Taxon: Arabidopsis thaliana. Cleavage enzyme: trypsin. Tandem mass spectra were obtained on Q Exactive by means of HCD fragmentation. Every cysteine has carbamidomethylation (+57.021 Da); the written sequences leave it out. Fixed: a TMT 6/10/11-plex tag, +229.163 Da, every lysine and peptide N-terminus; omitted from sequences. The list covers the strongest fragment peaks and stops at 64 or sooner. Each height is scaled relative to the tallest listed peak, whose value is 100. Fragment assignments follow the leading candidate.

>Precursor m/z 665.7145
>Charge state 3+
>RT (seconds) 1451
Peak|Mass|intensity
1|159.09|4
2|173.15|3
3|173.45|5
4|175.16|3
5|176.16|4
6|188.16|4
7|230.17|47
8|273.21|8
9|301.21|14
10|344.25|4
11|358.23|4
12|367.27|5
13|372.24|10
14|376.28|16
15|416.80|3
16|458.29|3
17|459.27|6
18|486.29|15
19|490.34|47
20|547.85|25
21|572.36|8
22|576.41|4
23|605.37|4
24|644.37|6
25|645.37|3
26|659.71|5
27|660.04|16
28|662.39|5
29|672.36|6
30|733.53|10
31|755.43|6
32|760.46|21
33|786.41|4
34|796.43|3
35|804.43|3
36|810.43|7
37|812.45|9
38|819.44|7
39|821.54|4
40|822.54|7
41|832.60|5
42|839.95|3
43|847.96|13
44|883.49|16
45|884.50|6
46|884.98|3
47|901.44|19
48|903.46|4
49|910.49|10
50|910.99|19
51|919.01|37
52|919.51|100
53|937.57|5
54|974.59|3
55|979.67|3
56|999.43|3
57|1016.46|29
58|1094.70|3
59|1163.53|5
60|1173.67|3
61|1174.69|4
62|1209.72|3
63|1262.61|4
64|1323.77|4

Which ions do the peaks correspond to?
y1 +K 376.28, y2 +K 733.53, y2++ 367.27, y3 +V 832.60, y3++ 416.80, y4 +F 979.67, y4++ 490.34, y5 +D 1094.70, y5++ 547.85, y6 +D 1209.72, y6++ 605.37, y7 +N 1323.77, y7++ 662.39, y8++ +W 755.43, y9++ +N 812.45, y10++ +A 847.96, b1 +A 301.21, b2 +A 372.24, b3 +N 486.29, b4 +W 672.36, b5 +N 786.41, b6 +D 901.44, b7 +D 1016.46, b8 +F 1163.53, b9 +V 1262.61, b10++ +K 810.43, b7-NH3 999.43, a1 273.21, a2 344.25, a3 458.29, a4 644.37, precursor-H2O+++ 659.71, precursor-NH3+++ 660.04, W immonium 159.09, tag ion 230.17

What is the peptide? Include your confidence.
AANWNDDFVKK
Confidence in the match: high, 99%

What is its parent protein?
Inactive GDSL esterase/lipase-like protein 23 (GLL23, Q8W4H8), residues 141 to 151; number of other genes with the same peptide: 2.